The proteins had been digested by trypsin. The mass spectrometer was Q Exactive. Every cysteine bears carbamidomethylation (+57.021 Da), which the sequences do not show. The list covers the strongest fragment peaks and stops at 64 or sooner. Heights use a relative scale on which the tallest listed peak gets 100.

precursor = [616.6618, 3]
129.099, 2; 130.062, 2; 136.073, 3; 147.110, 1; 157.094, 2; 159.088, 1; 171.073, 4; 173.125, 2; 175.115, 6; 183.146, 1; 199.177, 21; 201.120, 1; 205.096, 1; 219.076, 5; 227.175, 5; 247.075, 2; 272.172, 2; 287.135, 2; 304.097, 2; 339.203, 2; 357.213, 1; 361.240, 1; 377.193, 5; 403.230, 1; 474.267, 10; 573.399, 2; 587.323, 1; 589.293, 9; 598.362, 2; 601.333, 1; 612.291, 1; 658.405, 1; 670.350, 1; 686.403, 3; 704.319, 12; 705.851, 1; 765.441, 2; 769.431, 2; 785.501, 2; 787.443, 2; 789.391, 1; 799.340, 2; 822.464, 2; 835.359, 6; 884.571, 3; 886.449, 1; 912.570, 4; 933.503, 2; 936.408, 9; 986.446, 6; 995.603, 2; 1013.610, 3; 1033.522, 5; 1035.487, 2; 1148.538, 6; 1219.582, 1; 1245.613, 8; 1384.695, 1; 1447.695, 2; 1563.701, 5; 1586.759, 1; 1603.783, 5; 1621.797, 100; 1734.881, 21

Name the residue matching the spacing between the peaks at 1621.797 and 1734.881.
The residue matching the gap of 113.084 is leucine or isoleucine (L/I), residue mass 113.084.

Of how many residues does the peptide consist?
Length: 16 residues.

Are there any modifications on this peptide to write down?
No, none.

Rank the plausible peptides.
1. LIGYRPLVTMDDAVER, confident, 99%

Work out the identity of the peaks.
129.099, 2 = none; 130.062, 2 = none; 136.073, 3 = imm Y; 147.110, 1 = none; 157.094, 2 = none; 159.088, 1 = none; 171.073, 4 = none; 173.125, 2 = none; 175.115, 6 = none; 183.146, 1 = none; 199.177, 21 = none; 201.120, 1 = none; 205.096, 1 = none; 219.076, 5 = none; 227.175, 5 = b2; 247.075, 2 = int MD; 272.172, 2 = none; 287.135, 2 = y2-NH3; 304.097, 2 = none; 339.203, 2 = none; 357.213, 1 = none; 361.240, 1 = none; 377.193, 5 = int GYR; 403.230, 1 = y3; 474.267, 10 = y4; 573.399, 2 = none; 587.323, 1 = none; 589.293, 9 = y5; 598.362, 2 = none; 601.333, 1 = none; 612.291, 1 = none; 658.405, 1 = none; 670.350, 1 = none; 686.403, 3 = none; 704.319, 12 = y6; 705.851, 1 = none; 765.441, 2 = none; 769.431, 2 = none; 785.501, 2 = none; 787.443, 2 = none; 789.391, 1 = none; 799.340, 2 = none; 822.464, 2 = none; 835.359, 6 = y7; 884.571, 3 = a8; 886.449, 1 = none; 912.570, 4 = b8; 933.503, 2 = none; 936.408, 9 = y8; 986.446, 6 = none; 995.603, 2 = b9-H2O; 1013.610, 3 = b9; 1033.522, 5 = none; 1035.487, 2 = none; 1148.538, 6 = none; 1219.582, 1 = none; 1245.613, 8 = y11; 1384.695, 1 = y12-NH3; 1447.695, 2 = none; 1563.701, 5 = none; 1586.759, 1 = none; 1603.783, 5 = y14-H2O; 1621.797, 100 = y14; 1734.881, 21 = y15

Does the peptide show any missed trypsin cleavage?
There are none.